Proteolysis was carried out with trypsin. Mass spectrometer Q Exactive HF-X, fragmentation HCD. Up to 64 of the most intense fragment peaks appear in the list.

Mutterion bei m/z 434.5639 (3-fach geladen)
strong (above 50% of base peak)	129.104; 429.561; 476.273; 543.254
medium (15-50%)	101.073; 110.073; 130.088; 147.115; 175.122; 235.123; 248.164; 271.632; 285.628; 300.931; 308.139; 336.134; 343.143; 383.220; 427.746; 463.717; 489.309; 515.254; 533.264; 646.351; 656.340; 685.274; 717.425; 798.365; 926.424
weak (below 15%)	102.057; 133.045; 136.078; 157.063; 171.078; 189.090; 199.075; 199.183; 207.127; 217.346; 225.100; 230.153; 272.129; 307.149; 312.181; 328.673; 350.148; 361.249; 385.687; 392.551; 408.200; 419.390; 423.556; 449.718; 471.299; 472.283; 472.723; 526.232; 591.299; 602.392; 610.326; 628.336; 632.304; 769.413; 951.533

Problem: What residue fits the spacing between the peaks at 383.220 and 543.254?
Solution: The distance between the peaks is 160.034, which fits the residue mass of cysteine (C) with carbamidomethylation, 160.031.

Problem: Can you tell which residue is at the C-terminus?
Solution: The residue is arginine (R).

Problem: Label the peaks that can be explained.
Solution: 175.122 is y1 +R; 312.181 is y2 +H; 383.220 is y3 +A; 543.254 is y4 +C(+57.02); 272.129 is y4++; 656.340 is y5 +I; 328.673 is y5++; 533.264 is b5; 646.351 is b6 +I; 526.232 is y4-NH3; 515.254 is b5-H2O; 628.336 is b6-H2O; 110.073 is imm. H; 133.045 is imm. C(cam)

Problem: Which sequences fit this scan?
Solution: SDKTTIIC(+57.02)AHR
Certainty: very high, 99%
Next best: nothing close